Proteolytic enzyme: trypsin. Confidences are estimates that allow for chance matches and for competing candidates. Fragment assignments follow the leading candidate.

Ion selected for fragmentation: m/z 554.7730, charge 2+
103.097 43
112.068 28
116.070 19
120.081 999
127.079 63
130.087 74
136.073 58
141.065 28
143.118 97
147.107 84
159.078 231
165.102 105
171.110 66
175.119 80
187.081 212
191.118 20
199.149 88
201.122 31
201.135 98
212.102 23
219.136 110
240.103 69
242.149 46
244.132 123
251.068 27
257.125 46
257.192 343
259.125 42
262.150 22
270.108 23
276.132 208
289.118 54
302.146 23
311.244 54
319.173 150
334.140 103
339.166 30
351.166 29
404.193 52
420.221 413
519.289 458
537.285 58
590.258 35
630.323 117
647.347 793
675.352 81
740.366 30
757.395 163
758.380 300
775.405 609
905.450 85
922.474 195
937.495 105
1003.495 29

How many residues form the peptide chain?
The peptide has 10 residues.

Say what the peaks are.
F immonium 120.08 | a2 159.08 | y1 175.12 | int. VT 201.12 | int. QQ 257.13 | y2 262.15 | int. FQ 276.13 | y3-NH3 302.15 | y3 319.17 | b3 334.14 | int. FQQ 404.19 | y4 420.22 | y5 519.29 | b5 590.26 | y6-NH3 630.32 | y6 647.35 | y7-H2O 757.40 | y7-NH3 758.38 | y7 775.41 | y8-NH3 905.45 | y8 922.47

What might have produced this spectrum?
DAFQQVTGSR, confident, 99%

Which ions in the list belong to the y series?
y1, y2, y3, y4, y5, y6, y7 and y8.

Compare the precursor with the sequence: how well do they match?
m/z calculated: 554.7727. Resulting error: +0.5 ppm.

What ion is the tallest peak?
Ion F immonium is the peak at m/z 120.081: the immonium ion of phenylalanine.

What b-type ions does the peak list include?
b3 and b5.